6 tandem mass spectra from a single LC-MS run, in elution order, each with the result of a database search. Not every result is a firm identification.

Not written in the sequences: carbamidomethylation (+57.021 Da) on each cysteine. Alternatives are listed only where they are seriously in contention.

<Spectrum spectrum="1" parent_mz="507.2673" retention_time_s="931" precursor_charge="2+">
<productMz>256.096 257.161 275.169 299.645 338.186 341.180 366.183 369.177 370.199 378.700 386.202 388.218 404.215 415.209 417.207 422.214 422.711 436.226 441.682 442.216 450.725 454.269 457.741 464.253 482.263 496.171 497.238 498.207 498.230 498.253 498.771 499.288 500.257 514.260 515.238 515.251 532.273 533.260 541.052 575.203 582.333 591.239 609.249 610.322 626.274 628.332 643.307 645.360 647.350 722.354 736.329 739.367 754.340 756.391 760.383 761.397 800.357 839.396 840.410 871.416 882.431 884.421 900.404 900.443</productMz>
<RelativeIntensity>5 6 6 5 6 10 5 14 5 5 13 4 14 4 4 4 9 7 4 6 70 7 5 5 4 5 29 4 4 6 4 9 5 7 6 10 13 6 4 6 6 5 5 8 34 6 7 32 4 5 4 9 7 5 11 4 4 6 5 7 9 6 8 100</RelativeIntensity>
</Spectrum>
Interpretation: IGT(-18.01)DIQEQK - good, 85%
Mass error: +1.1 ppm | Explained intensity: 57% | Order not shown by the fragments: Q8-K9
Fragment annotation: y2-H2O (257.161); y2 (275.169); a4 (341.180); b4 (369.177); y3-H2O (386.202); y3 (404.215); y7 2+ (422.214); y8-NH3 2+ (442.216); y8 2+ (450.725); a5 (454.269); b5-H2O (464.253); b5 (482.263); y4-H2O (514.260); y4-NH3 (515.251); y4 (532.273); b6 (610.322); y5-NH3 (628.332); y5 (645.360); b7 (739.367); y6 (760.383); y8-H2O (882.431); y8 (900.443)

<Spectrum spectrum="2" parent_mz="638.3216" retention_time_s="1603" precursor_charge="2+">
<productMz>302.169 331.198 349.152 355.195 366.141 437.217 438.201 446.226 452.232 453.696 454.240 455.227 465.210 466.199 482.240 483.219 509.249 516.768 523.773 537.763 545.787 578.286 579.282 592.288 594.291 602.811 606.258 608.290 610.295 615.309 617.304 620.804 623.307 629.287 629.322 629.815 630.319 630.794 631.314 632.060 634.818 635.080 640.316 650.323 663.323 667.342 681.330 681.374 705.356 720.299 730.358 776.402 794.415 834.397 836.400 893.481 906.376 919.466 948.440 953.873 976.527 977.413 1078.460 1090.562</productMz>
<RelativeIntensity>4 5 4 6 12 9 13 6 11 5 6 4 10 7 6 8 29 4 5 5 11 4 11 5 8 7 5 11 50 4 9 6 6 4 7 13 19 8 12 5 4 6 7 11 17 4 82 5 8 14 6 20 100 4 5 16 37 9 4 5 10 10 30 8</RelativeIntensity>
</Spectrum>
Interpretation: ANNT(-18.01)VLATGGYGR - good, 90%
Mass error: -6.3 ppm | Explained intensity: 57% | Order not shown by the fragments: G10-R13
Fragment annotation: b4-NH3 (366.141); y4 (452.232); a5 (454.240); b5-NH3 (465.210); b5 (482.240); y5 (509.249); y11 2+ (545.787); b6-NH3 (578.286); y6-H2O (592.288); y12-NH3 2+ (594.291); y12 2+ (602.811); y6 (610.295); prec-H2O 2+ (629.322); prec-NH3 2+ (629.815); prec-NH3 2+ isotope (630.319); y7-H2O (663.323); y7 (681.330); y8-H2O (776.402); y8 (794.415); y9 (893.481); y10 (976.527); y11 (1090.562)

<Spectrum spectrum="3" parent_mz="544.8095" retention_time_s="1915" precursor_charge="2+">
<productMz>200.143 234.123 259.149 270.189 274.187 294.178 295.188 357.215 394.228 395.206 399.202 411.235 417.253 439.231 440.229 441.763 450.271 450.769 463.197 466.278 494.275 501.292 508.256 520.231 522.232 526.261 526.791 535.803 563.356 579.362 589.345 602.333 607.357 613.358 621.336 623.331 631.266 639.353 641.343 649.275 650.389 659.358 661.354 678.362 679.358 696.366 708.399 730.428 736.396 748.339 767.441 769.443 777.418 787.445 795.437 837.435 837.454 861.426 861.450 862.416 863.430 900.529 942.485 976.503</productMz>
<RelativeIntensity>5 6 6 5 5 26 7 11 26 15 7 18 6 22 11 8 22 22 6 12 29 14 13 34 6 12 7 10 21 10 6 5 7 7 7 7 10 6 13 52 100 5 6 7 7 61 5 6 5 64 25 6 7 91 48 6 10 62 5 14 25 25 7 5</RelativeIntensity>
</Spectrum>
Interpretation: STLHSLGVFK - firm, 99%
Mass error: +1.7 ppm | Explained intensity: 56% | Protein: Vitellogenin domain-containing protein (EDS130_LOCUS8347, A0A813XL42) | Order not shown by the fragments: F9-K10
Fragment annotation: y2 (294.178); int SLGV (357.215); y7 2+ (394.228); int HSLG (395.206); a4 (411.235); int LGVF (417.253); b4 (439.231); y8-H2O 2+ (441.763); y4 (450.271); y8 2+ (450.769); y9 2+ (501.292); b5-H2O (508.256); b5 (526.261); prec-H2O 2+ (535.803); y5 (563.356); b6-H2O (621.336); b6 (639.353); y6 (650.389); b7-H2O (678.362); b7 (696.366); a8 (767.441); y7-H2O (769.443); b8-H2O (777.418); y7 (787.445); b8 (795.437); y8 (900.529)

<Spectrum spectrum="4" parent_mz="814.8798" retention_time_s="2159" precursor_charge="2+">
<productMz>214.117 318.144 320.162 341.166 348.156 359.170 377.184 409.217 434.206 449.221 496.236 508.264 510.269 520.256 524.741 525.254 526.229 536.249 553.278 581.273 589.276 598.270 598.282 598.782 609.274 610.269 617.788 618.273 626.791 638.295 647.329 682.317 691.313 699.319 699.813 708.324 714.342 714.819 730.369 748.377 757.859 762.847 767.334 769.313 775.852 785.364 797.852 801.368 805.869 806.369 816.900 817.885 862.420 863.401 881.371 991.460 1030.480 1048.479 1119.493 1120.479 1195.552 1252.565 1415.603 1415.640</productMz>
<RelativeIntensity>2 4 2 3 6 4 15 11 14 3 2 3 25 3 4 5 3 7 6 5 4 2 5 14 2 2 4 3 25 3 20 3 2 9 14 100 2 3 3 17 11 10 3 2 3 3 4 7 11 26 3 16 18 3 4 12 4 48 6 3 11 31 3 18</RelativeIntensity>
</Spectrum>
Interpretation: NVYGFGENTHSSFR(+14.02) - fair, 70%
Fragment annotation: b2 (214.117); int VYG (320.162); b3-H2O (359.170); b3 (377.184); b4 (434.206); y8 2+ (496.236); y4 (510.269); y9 2+ (524.741); a5 (553.278); b5 (581.273); y10-H2O 2+ (589.276); y10 2+ (598.282); y11-H2O 2+ (617.788); y11-NH3 2+ (618.273); y11 2+ (626.791); b6 (638.295); y5 (647.329); y12-H2O 2+ (699.319); y12-NH3 2+ (699.813); y12 2+ (708.324); y6-H2O (730.369); y6 (748.377); y13 2+ (757.859); b7 (767.334); prec-H2O 2+ (805.869); prec-NH3 2+ (806.369); y7 (862.420); b8 (881.371); y8 (991.460); y9-H2O (1030.480); y9 (1048.479); b10 (1119.493); y10 (1195.552); y11 (1252.565); y12 (1415.640)

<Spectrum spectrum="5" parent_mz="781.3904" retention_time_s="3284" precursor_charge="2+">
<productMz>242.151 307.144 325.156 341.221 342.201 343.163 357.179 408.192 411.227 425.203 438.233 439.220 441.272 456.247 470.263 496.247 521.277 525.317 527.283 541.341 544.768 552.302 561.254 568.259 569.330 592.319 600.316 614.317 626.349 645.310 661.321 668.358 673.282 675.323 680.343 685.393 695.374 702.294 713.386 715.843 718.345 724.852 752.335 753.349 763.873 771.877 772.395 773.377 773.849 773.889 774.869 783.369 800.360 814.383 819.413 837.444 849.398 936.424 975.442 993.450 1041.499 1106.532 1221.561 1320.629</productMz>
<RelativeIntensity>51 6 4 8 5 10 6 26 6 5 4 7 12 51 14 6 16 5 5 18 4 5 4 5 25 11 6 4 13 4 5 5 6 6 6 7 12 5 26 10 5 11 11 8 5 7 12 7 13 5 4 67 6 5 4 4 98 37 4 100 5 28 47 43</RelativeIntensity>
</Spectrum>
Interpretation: unassigned

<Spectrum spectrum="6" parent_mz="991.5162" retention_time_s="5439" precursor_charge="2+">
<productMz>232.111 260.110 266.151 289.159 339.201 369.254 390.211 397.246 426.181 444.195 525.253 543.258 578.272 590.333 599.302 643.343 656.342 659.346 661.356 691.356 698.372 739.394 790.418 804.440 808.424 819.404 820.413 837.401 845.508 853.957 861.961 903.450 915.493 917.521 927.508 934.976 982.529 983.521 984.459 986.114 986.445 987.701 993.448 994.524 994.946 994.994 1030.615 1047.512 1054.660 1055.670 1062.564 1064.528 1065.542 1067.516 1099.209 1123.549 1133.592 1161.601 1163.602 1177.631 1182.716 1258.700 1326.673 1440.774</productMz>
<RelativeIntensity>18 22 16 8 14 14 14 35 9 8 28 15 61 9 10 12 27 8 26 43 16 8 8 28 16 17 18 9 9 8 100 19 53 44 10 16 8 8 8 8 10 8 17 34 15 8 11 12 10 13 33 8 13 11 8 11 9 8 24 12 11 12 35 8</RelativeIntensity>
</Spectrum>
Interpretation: CVPSVIYTFPEVSWIGK - firm, 98%
Mass error: +8.0 ppm | Explained intensity: 43% | Order not shown by the fragments: C1-V2, P3-S4, P10-V12, S13-K17
Fragment annotation: a2 (232.111); b2 (260.110); int PSVI (397.246); b4-H2O (426.181); b4 (444.195); b5-H2O (525.253); b5 (543.258); y5 (590.333); b6 (656.342); int PSVIYT (661.356); y14-H2O 2+ (804.440); b7 (819.404); y15 2+ (861.961); y8 (915.493); y9 (1062.564); b9 (1067.516); y10 (1163.602); y11 (1326.673)

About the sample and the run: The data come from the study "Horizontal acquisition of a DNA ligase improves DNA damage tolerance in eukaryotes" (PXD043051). The sample was sourced from Adineta vaga. Conditions of this sample: material: whole animal soluble protein extract. The enzyme used for digestion was trypsin. Data acquired on timsTOF Pro.